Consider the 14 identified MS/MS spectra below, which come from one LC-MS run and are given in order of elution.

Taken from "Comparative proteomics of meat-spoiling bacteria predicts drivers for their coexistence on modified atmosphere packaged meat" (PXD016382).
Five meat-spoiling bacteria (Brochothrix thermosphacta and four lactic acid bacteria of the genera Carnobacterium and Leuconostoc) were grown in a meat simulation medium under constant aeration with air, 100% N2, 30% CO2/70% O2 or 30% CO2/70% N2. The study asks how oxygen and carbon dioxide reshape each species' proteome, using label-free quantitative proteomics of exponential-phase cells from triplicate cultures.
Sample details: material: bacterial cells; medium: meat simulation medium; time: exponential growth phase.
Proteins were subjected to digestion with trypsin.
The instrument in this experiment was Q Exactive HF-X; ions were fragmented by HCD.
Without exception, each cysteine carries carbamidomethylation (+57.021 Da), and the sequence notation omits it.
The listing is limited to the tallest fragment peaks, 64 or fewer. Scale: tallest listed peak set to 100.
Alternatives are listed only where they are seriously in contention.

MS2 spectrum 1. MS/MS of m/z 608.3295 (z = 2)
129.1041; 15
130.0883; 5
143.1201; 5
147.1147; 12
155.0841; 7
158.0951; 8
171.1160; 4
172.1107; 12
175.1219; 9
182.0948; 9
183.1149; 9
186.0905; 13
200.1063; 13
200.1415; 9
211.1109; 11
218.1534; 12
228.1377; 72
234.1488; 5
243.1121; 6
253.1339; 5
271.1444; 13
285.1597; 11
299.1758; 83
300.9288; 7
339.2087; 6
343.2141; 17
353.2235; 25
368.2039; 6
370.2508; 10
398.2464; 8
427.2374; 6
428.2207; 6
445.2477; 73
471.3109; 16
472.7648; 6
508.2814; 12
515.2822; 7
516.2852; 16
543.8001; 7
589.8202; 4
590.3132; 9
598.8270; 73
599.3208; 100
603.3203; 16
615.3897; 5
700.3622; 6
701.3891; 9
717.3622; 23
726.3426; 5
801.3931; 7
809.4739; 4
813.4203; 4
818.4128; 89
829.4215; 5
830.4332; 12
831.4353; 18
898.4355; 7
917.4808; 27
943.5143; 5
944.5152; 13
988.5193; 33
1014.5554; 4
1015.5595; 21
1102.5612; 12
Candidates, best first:
1. INAVTNSAPNSK: 0.99
Theoretical neutral mass: 1214.6255 Da | Share of listed intensity explained: 62% | Bond coverage: 10 of 11 | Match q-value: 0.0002
Fragment assignments: y1-H2O+ (129.1041), y1-NH3+ (130.0883), internal AV-CO (143.1201), y1+ (147.1147), internal NA-CO (158.0951), internal AV (171.1160), internal NA (186.0905), a2+ (200.1415), b2-NH3+ (211.1109), b2+ (228.1377), y2+ (234.1488), internal NAV (285.1597), b3+ (299.1758), a4+ (370.2508), b4+ (398.2464), y4-H2O+ (427.2374), y4-NH3+ (428.2207), y4+ (445.2477), y5+ (516.2852), precursor-H2O++ (599.3208), y6+ (603.3203), y7+ (717.3622), y8-NH3+ (801.3931), y8+ (818.4128), y9+ (917.4808), y10+ (988.5193), y11+ (1102.5612)

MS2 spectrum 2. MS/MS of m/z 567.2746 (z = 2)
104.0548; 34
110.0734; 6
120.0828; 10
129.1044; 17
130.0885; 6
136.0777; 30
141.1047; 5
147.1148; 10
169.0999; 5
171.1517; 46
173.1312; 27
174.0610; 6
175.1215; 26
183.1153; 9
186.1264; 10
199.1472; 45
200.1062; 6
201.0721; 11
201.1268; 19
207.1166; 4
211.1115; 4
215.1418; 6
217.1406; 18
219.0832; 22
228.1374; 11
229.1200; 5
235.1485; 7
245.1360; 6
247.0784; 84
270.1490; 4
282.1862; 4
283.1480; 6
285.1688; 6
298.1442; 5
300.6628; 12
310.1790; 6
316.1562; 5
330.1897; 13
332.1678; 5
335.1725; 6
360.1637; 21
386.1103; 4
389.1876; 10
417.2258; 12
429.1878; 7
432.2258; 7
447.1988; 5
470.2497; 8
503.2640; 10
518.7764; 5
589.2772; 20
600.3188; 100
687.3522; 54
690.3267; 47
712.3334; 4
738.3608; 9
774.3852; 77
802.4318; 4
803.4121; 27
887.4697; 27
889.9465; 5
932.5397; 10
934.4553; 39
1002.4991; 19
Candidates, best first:
1. MDLSSPAAADR: 0.99
Theoretical neutral mass: 1132.5183 Da | Share of listed intensity explained: 54% | Bond coverage: 8 of 10 | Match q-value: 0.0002
Fragment assignments: imm. M (104.0548), internal PA-CO (141.1047), internal PA (169.0999), internal LS-CO (173.1312), y1+ (175.1215), internal LS-H2O (183.1153), internal LS (201.1268), a2+ (219.0832), internal DL (229.1200), b2+ (247.0784), internal DLS-H2O (298.1442), y6++ (300.6628), internal DLS (316.1562), a3+ (332.1678), y7-H2O++ (335.1725), b3+ (360.1637), b4-H2O+ (429.1878), y4+ (432.2258), b4+ (447.1988), y5+ (503.2640), y6+ (600.3188), y7+ (687.3522), y8+ (774.3852), y9+ (887.4697), y10+ (1002.4991)
Looks chimeric with: VVMLTGDNQR (2+), giving b2+ (199.1472), b3+ (330.1897), y3+ (417.2258), y5+ (589.2772), y6+ (690.3267), y7+ (803.4121), y8+ (934.4553)

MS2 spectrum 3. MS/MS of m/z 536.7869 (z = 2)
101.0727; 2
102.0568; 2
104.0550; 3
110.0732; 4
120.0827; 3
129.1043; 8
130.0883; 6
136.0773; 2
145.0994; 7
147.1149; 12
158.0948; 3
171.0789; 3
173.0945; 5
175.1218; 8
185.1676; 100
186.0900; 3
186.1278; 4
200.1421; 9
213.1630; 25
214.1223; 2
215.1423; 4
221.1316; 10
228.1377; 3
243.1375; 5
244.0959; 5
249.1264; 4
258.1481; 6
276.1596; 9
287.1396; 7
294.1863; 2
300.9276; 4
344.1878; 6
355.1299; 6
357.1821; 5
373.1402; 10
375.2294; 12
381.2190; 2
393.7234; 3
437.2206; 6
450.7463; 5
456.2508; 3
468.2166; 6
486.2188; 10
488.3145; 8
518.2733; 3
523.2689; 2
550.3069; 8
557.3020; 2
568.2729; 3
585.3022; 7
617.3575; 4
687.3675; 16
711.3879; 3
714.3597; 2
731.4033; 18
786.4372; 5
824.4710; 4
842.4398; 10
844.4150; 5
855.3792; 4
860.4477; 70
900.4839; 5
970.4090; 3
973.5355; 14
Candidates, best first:
1. TANVHIFDR: 0.99
Theoretical neutral mass: 1071.5461 Da | Share of listed intensity explained: 17% | Bond coverage: 6 of 8 | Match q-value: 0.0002
Fragment assignments: imm. H (110.0732), imm. F (120.0827), a2+ (145.0994), y1-NH3+ (158.0948), b2+ (173.0945), y1+ (175.1218), b3+ (287.1396), y5++ (344.1878), y6++ (393.7234), y3+ (437.2206), y7++ (450.7463), b5+ (523.2689), y4+ (550.3069), y5+ (687.3675), y6+ (786.4372), y7+ (900.4839)
Looks chimeric with: VIENELVEK (2+), giving y1+ (147.1149), b2+ (213.1630), y2+ (276.1596), y3+ (375.2294), b4+ (456.2508), y4+ (488.3145), y5+ (617.3575), y6+ (731.4033), y7+ (860.4477), y8+ (973.5355)

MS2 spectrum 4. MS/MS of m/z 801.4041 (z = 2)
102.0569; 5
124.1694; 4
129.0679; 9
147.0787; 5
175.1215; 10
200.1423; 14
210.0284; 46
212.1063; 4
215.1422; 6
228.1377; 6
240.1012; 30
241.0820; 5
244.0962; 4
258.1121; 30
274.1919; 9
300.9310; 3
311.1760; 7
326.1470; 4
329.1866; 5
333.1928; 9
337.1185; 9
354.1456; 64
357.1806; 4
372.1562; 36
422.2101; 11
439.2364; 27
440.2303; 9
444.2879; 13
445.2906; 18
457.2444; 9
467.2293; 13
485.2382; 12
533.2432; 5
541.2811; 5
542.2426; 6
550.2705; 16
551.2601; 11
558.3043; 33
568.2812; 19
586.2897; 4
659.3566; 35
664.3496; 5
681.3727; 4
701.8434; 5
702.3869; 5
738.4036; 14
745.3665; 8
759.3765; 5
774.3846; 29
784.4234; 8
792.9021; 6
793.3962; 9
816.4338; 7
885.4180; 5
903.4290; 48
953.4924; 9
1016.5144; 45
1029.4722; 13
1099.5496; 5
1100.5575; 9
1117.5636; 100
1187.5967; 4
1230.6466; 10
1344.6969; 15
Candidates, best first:
1. EQNITLEDTPQGTR: 0.99
Theoretical neutral mass: 1600.7693 Da | Share of listed intensity explained: 66% | Bond coverage: 10 of 13 | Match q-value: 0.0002
Fragment assignments: a1+ (102.0569), y1+ (175.1215), internal NI-CO (200.1423), internal IT (215.1422), internal NI (228.1377), b2-H2O+ (240.1012), b2-NH3+ (241.0820), b2+ (258.1121), internal NIT-H2O (311.1760), internal NIT (329.1866), y3+ (333.1928), b3-H2O+ (354.1456), b3+ (372.1562), a4+ (457.2444), b4-H2O+ (467.2293), b4+ (485.2382), y5-NH3+ (541.2811), y5+ (558.3043), b5-H2O+ (568.2812), b5+ (586.2897), y6+ (659.3566), b6-H2O+ (681.3727), y7+ (774.3846), y8-H2O+ (885.4180), y8+ (903.4290), y9+ (1016.5144), y10-H2O+ (1099.5496), y10+ (1117.5636), y11+ (1230.6466), y12+ (1344.6969)

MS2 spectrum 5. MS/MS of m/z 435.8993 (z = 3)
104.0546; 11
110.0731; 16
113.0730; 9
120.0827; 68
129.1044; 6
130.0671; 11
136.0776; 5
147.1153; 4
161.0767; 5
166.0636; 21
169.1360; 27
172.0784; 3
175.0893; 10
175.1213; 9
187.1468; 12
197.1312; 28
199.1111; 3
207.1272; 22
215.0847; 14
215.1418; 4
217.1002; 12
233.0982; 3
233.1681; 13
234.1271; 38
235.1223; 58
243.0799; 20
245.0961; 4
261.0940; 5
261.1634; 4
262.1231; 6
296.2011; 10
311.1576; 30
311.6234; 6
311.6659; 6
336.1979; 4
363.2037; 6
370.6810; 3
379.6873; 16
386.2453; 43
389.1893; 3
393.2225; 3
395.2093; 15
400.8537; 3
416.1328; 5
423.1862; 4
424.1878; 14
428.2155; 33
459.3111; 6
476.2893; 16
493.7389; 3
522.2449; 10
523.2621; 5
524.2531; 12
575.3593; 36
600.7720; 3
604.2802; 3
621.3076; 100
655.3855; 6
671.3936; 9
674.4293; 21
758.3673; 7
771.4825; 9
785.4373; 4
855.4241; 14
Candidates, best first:
1. FLMENPDVGRK: 0.90
Theoretical neutral mass: 1304.6547 Da | Share of listed intensity explained: 15% | Bond coverage: 5 of 10 | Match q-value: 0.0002
Fragment assignments: imm. M (104.0546), imm. F (120.0827), y1-H2O+ (129.1044), y1+ (147.1153), a2+ (233.1681), b2+ (261.1634), y6++ (336.1979), y7++ (393.2225), y4+ (459.3111), y9++ (523.2621), y6+ (671.3936), y7+ (785.4373)
Looks chimeric with: VPVVLTSR (2+), giving y1+ (175.1213), b2+ (197.1312), b3+ (296.2011), y3+ (363.2037), y4+ (476.2893), y5+ (575.3593), y6+ (674.4293), y7+ (771.4825)

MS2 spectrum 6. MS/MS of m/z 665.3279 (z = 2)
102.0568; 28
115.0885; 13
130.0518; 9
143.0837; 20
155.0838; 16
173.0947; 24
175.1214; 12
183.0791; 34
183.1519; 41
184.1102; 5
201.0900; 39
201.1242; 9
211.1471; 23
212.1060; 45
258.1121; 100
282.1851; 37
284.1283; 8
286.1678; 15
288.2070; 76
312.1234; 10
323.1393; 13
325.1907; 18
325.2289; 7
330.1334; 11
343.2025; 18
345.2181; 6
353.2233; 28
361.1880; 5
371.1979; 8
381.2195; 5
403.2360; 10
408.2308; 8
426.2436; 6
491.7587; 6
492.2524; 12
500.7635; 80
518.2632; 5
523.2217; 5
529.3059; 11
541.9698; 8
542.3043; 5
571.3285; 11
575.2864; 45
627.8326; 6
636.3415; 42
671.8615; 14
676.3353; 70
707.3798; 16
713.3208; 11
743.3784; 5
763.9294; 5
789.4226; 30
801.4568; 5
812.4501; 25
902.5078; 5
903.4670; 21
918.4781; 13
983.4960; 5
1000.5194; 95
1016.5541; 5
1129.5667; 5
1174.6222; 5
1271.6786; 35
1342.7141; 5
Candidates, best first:
1. EAEPNLTGDDIR: 0.99
Theoretical neutral mass: 1328.6208 Da | Share of listed intensity explained: 53% | Bond coverage: 10 of 11 | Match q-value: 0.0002
Fragment assignments: a1+ (102.0568), a2+ (173.0947), y1+ (175.1214), b2-H2O+ (183.0791), internal PN-CO (184.1102), b2+ (201.0900), internal PN (212.1060), y2+ (288.2070), b3-H2O+ (312.1234), internal PNL (325.1907), b3+ (330.1334), y3+ (403.2360), internal PNLT (426.2436), y9-H2O++ (491.7587), y9-NH3++ (492.2524), y9++ (500.7635), y4+ (518.2632), b5-H2O+ (523.2217), y5+ (575.2864), y6+ (676.3353), y7+ (789.4226), y8+ (903.4670), y9-NH3+ (983.4960), y9+ (1000.5194), y10+ (1129.5667)

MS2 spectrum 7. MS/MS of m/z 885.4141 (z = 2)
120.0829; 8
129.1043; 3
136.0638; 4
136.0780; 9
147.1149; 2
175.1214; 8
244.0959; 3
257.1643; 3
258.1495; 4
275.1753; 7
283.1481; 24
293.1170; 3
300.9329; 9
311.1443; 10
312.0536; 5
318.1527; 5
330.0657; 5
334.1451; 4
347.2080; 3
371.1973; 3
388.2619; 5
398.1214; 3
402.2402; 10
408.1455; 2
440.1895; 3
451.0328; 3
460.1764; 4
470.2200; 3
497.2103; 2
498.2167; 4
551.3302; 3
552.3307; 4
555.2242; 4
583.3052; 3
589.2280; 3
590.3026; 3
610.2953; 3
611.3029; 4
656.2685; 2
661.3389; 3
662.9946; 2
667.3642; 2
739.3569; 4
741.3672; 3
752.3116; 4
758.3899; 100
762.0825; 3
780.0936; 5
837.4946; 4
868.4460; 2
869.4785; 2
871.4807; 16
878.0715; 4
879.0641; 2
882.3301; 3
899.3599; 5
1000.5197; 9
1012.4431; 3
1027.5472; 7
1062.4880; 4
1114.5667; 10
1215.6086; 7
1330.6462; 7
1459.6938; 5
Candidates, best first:
1. FYEDTNEIPANETAR: 0.99
Theoretical neutral mass: 1768.7904 Da | Share of listed intensity explained: 63% | Bond coverage: 11 of 14 | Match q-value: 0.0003
Fragment assignments: imm. F (120.0829), imm. Y (136.0780), y1+ (175.1214), internal NE (244.0959), a2+ (283.1481), internal YE (293.1170), b2+ (311.1443), y3+ (347.2080), internal YED (408.1455), b3+ (440.1895), internal EDTN (460.1764), b4+ (555.2242), y5+ (590.3026), b5+ (656.2685), y6+ (661.3389), y7-NH3+ (741.3672), y7+ (758.3899), y8+ (871.4807), b7-NH3+ (882.3301), b7+ (899.3599), y9+ (1000.5197), b8+ (1012.4431), y10+ (1114.5667), y11+ (1215.6086), y12+ (1330.6462), y13+ (1459.6938)

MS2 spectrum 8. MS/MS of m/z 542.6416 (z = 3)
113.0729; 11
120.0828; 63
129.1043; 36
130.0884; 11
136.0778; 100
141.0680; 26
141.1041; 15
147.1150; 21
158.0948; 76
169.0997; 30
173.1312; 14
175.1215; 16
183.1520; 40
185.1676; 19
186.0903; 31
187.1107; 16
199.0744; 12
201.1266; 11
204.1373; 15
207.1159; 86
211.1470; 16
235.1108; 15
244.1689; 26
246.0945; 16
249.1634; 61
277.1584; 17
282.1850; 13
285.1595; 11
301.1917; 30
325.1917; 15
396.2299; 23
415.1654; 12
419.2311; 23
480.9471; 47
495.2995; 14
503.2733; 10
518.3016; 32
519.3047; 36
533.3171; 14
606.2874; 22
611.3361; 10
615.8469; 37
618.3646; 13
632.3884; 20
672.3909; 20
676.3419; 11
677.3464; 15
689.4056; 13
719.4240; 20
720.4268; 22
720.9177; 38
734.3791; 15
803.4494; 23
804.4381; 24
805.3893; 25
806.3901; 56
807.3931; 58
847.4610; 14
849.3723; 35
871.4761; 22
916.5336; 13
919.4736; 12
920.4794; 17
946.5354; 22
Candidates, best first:
1. NAPINAVVLKGEDASK: 0.90
Theoretical neutral mass: 1624.8784 Da | Share of listed intensity explained: 25% | Bond coverage: 8 of 15 | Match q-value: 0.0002
Fragment assignments: y1-H2O+ (129.1043), y1-NH3+ (130.0884), y1+ (147.1150), a2+ (158.0948), b2+ (186.0903), b4+ (396.2299), y14+++ (480.9471), y6+ (606.2874), y12++ (615.8469), y13++ (672.3909), y14++ (720.9177), y7+ (734.3791), y8+ (847.4610), y9+ (946.5354)
Looks chimeric with: KGIYAVGDVCTYPGK (3+), giving y2+ (204.1373), y3+ (301.1917), b5+ (533.3171), b6+ (632.3884), b7+ (689.4056), b8+ (804.4381)

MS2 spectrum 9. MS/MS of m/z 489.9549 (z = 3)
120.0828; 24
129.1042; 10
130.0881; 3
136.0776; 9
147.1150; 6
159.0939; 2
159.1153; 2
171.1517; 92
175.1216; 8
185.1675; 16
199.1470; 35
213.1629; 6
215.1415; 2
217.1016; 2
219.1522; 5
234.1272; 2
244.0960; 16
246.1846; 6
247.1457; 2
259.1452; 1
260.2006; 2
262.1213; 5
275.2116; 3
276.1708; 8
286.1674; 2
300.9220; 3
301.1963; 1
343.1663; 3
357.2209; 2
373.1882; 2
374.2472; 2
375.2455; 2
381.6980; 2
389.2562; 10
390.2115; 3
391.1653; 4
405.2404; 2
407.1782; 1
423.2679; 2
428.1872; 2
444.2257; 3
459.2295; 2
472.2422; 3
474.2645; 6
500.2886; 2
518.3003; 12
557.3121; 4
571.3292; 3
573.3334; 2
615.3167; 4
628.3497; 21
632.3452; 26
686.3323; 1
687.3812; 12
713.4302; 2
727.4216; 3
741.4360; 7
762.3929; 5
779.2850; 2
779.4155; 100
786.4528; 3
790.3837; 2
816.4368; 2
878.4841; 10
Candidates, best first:
1. RTDAIALVGPNGVGK: 0.90
Theoretical neutral mass: 1466.8205 Da | Share of listed intensity explained: 12% | Bond coverage: 7 of 14 | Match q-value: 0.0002
Fragment assignments: y1-H2O+ (129.1042), y1-NH3+ (130.0881), y1+ (147.1150), y6++ (286.1674), b3+ (373.1882), b4+ (444.2257), b5+ (557.3121), y6+ (571.3292), b6+ (628.3497), y8+ (727.4216), b7+ (741.4360)

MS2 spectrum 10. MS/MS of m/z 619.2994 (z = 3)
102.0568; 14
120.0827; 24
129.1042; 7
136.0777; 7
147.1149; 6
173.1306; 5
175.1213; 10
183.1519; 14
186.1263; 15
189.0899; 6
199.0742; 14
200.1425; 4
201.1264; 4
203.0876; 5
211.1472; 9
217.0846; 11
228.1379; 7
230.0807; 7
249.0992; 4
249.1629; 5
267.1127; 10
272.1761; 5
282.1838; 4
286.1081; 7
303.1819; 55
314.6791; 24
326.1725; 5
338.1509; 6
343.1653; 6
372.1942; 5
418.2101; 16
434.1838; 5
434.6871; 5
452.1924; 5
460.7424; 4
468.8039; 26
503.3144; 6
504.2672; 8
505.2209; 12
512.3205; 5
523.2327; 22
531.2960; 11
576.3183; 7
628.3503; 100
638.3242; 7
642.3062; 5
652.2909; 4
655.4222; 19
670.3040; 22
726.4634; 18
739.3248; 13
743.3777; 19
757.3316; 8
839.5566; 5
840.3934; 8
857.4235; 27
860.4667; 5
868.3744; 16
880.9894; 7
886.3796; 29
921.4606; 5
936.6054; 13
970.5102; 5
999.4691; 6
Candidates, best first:
1. EHANAFSELNDPIDQR: 0.99
Theoretical neutral mass: 1854.8497 Da | Share of listed intensity explained: 73% | Bond coverage: 14 of 15 | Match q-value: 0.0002
Fragment assignments: a1+ (102.0568), imm. F (120.0827), y1+ (175.1213), internal PI-CO (183.1519), internal SE-CO (189.0899), internal SE-H2O (199.0742), internal LN-CO (200.1425), internal PI (211.1472), internal SE (217.0846), internal LN (228.1379), internal ND (230.0807), b2-H2O+ (249.0992), b2+ (267.1127), y2+ (303.1819), y5++ (314.6791), b3+ (338.1509), internal LND (343.1653), y6++ (372.1942), y3+ (418.2101), b4-H2O+ (434.1838), b8-H2O++ (434.6871), b4+ (452.1924), b5-H2O+ (505.2209), b5+ (523.2327), y4+ (531.2960), y5+ (628.3503), a6+ (642.3062), b6-H2O+ (652.2909), b6+ (670.3040), b7-H2O+ (739.3248), y6+ (743.3777), b7+ (757.3316), y7-NH3+ (840.3934), y7+ (857.4235), b8-H2O+ (868.3744), b8+ (886.3796), y8+ (970.5102), b9+ (999.4691)

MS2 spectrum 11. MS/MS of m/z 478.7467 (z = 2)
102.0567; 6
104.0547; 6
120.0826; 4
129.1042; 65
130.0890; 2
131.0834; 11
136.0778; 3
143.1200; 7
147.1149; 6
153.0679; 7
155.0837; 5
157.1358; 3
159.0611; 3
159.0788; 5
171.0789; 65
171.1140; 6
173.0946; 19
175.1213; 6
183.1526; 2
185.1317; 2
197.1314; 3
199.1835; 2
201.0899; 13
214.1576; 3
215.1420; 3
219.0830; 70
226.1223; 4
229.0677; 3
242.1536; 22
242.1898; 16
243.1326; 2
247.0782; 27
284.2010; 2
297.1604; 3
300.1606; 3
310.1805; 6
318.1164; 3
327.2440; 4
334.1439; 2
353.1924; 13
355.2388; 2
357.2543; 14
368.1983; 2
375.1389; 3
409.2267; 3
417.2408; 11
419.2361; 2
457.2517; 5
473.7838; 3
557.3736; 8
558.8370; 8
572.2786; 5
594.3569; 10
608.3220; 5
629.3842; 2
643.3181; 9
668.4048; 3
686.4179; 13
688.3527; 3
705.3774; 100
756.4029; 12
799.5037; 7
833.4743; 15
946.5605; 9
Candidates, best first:
1. AELADFYK: 0.90
Theoretical neutral mass: 955.4651 Da | Share of listed intensity explained: 22% | Bond coverage: 6 of 7 | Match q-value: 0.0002
Fragment assignments: imm. E (102.0567), imm. F (120.0826), y1-H2O+ (129.1042), y1-NH3+ (130.0890), imm. Y (136.0778), y1+ (147.1149), a2+ (173.0946), b2+ (201.0899), y2+ (310.1805), y3+ (457.2517), y4+ (572.2786), y5+ (643.3181), y6+ (756.4029)
Looks chimeric with: SAIESLPIK (2+), giving b2+ (159.0788), y3+ (357.2543), y5+ (557.3736), y6+ (686.4179), y7+ (799.5037)

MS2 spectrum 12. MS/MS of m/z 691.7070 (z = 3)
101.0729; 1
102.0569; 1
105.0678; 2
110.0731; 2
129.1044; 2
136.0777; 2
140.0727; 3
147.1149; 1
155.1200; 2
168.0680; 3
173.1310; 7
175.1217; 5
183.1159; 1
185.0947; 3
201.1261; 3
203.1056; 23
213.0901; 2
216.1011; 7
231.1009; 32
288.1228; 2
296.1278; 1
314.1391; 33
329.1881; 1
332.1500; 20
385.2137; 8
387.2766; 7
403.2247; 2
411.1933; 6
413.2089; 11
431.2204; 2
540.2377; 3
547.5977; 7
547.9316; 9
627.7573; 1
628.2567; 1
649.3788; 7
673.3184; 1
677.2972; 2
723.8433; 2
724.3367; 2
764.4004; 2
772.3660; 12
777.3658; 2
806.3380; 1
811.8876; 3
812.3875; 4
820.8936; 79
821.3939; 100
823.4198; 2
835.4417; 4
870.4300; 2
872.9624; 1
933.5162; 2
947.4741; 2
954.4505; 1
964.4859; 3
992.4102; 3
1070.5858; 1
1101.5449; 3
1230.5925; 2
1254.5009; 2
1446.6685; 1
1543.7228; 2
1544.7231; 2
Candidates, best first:
1. SQIVM[+15.9949]SELVHPEYQAVVK: 0.90
Theoretical neutral mass: 2072.0612 Da | Share of listed intensity explained: 44% | Bond coverage: 6 of 17 | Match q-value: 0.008
Fragment assignments: imm. Q (101.0729), imm. E (102.0569), imm. H (110.0731), y1-H2O+ (129.1044), imm. Y (136.0777), y1+ (147.1149), y3++ (173.1310), b2+ (216.1011), b3+ (329.1881), b14-NH3++ (820.8936), b14-NH3++ isotope (821.3939), y15++ (872.9624), y8+ (933.5162), y9+ (1070.5858)
Looks chimeric with: TETVPPTDEHEADFDIVR (3+), giving y1+ (175.1217), b2+ (231.1009), b3+ (332.1500), y3+ (387.2766), b4+ (431.2204), y5+ (649.3788), y6+ (764.4004), y7+ (835.4417), y8+ (964.4859), y9+ (1101.5449), y10+ (1230.5925), y12+ (1446.6685), y13+ (1543.7228)

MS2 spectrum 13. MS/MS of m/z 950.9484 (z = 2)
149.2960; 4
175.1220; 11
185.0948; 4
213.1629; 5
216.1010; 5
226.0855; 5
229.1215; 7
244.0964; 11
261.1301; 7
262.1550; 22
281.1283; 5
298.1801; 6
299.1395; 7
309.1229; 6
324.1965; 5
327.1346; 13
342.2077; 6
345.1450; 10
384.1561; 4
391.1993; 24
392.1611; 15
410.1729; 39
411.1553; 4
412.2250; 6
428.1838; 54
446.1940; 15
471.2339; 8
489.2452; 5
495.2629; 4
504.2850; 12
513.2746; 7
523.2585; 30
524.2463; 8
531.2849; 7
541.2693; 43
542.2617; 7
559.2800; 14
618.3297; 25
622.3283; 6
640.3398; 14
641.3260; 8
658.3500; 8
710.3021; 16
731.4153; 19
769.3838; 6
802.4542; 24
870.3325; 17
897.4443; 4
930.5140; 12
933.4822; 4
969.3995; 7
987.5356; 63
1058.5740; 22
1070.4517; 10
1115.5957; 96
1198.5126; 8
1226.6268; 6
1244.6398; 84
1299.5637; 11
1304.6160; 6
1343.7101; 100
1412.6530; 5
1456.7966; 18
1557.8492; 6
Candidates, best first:
1. EVLM[+15.9949]LTQTVCPYCDR: 0.90
Theoretical neutral mass: 1899.8529 Da | Share of listed intensity explained: 11% | Bond coverage: 10 of 14 | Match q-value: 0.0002
Fragment assignments: y1+ (175.1220), b2+ (229.1215), b3-H2O+ (324.1965), b3+ (342.2077), b4-H2O+ (471.2339), b4+ (489.2452), y5+ (710.3021), y6+ (870.3325), y7+ (969.3995), y8+ (1070.4517), y9+ (1198.5126), y10+ (1299.5637), y11+ (1412.6530)

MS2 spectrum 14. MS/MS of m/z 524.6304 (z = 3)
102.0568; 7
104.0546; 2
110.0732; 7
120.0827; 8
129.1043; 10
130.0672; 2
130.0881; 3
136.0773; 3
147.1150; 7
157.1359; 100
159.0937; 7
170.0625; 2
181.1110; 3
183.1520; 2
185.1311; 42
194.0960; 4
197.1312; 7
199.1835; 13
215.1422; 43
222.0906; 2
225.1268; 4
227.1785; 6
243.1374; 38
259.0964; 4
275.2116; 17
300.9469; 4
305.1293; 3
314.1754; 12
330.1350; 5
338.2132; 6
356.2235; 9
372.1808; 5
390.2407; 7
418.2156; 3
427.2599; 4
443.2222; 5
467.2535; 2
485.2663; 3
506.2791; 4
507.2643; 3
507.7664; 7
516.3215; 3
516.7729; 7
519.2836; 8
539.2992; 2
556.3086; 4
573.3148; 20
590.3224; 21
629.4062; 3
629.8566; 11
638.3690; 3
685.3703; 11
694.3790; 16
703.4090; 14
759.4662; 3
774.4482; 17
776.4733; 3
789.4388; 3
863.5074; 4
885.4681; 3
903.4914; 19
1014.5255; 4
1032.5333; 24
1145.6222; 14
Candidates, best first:
1. ALEIIEEALAEDKK: 0.99
Theoretical neutral mass: 1570.8454 Da | Share of listed intensity explained: 85% | Bond coverage: 12 of 13 | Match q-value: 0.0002
Fragment assignments: imm. E (102.0568), y1-H2O+ (129.1043), y1-NH3+ (130.0881), y1+ (147.1150), a2+ (157.1359), b2+ (185.1311), internal II-CO (199.1835), internal LE-CO (215.1422), internal LE-H2O (225.1268), internal II (227.1785), internal LE (243.1374), internal EE (259.0964), y2+ (275.2116), b3+ (314.1754), internal EEA (330.1350), internal LEI-H2O (338.2132), internal LEI (356.2235), internal IEE (372.1808), y3+ (390.2407), b4+ (427.2599), internal IEEA (443.2222), internal EIIE (485.2663), y9-H2O++ (507.7664), y9++ (516.7729), y4+ (519.2836), y10++ (573.3148), y5+ (590.3224), y11++ (629.8566), y12-H2O++ (685.3703), y12++ (694.3790), y6+ (703.4090), y7+ (774.4482), y8+ (903.4914), y9-H2O+ (1014.5255), y9+ (1032.5333), y10+ (1145.6222)
Looks chimeric with: WSFLQIQK (2+), giving y4+ (516.3215), y5+ (629.4062), y6+ (776.4733), y7+ (863.5074)